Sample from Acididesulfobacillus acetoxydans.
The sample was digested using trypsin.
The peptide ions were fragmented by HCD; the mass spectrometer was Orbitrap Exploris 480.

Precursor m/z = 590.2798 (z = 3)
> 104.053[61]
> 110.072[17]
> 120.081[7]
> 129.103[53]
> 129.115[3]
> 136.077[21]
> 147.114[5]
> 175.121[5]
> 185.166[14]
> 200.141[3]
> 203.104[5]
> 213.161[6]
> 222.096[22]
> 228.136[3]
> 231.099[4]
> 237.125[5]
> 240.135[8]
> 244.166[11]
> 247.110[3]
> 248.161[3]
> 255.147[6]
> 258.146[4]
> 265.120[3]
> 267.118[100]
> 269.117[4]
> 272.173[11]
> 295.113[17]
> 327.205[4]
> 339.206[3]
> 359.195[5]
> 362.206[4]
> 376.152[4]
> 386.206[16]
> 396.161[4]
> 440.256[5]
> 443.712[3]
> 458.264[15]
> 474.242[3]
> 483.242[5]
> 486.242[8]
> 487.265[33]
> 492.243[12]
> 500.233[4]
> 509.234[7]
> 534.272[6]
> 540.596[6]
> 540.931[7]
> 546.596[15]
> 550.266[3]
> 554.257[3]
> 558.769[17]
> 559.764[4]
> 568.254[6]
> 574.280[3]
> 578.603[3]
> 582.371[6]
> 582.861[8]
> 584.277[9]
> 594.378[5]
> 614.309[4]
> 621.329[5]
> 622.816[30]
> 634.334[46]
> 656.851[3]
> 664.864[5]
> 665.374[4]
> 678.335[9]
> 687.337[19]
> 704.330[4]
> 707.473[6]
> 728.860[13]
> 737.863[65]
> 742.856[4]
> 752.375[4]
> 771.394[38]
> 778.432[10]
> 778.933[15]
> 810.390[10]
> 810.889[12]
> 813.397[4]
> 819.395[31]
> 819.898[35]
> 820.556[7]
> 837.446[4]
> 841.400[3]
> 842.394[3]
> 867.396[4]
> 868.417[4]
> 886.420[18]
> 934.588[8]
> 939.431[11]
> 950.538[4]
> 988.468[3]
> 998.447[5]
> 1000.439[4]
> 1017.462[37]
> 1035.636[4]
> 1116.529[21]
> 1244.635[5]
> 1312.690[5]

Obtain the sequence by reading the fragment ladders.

The precursor appears at m/z 590.2798 with charge 3+; its neutral mass is 1767.818 Da.

The y series goes from the C-terminus, and its starting value is water plus a proton (19.018):
y1 175.121: +156.103 = R
y2 272.173: +97.052 = P
y4 487.265: +215.092 = a gap that may be N + T, or Q + S (this step gives no order)
y5 634.334: +147.069 = F
y6 771.394: +137.060 = H
y7 886.420: +115.026 = D
y8 1017.462: +131.042 = M
y9 1116.529: +99.067 = V
y10 1244.635: +128.106 = K
Going from the last y ion to the whole peptide (MH+): 524.19 = residues not identified by this step

The b-ion series, read from the N-terminus, with a start of 1.007 (one proton):
b2 295.113: +294.106 = a gap that may be F + M(+15.99), or M + Y (this step gives no order)
b3 396.161: +101.048 = T
b 752.375: +356.214 = residues not identified by this step
b 998.447: +246.072 = a gap that may be D + M (this step gives no order)

Joining the ladders at b 396.161 and y 1244.635: 129.04 = E

Combined: (294.106 Da)TEKVMDHF(215.092 Da)PR. These steps give only the mass of each gap.

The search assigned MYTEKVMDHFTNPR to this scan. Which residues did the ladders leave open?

- MY: calculated 294.104, observed 294.106
- TN: calculated 215.091, observed 215.092
Peptide mass: 1767.807 Da (calculated).

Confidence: 99%
Matched peaks: 175.12 y1; 272.17 y2; 487.27 y4; 634.33 y5; 771.39 y6; 886.42 y7; 443.71 y7^2; 1017.46 y8; 509.23 y8^2; 1116.53 y9; 558.77 y9^2; 1244.64 y10; 622.82 y10^2; 687.34 y11^2; 737.86 y12^2; 492.24 y12^3; 819.40 y13^2; 546.60 y13^3; 295.11 b2; 396.16 b3; 752.38 b6; 998.45 b8; 568.25 b9^2; 255.15 y2-17; 868.42 y7-18; 1000.44 y8-17; 500.23 y8-18^2; 614.31 y10-17^2; 678.34 y11-18^2; 728.86 y12-18^2; 810.39 y13-18^2; 810.89 y13-17^2; 267.12 a2; 584.28 parent-18^3; 203.10 internal-TE-28; 231.10 internal-TE; 237.13 internal-YT-28; 240.14 internal-EK-18; 247.11 internal-YT-18; 258.15 internal-EK; 265.12 internal-YT; 359.20 internal-TEK; 458.26 internal-TEKV; 474.24 internal-KVMD; 104.05 M immonium; 110.07 H immonium; 120.08 F immonium; 129.12 R immonium; 136.08 Y immonium; 819.90 y13^2 M+1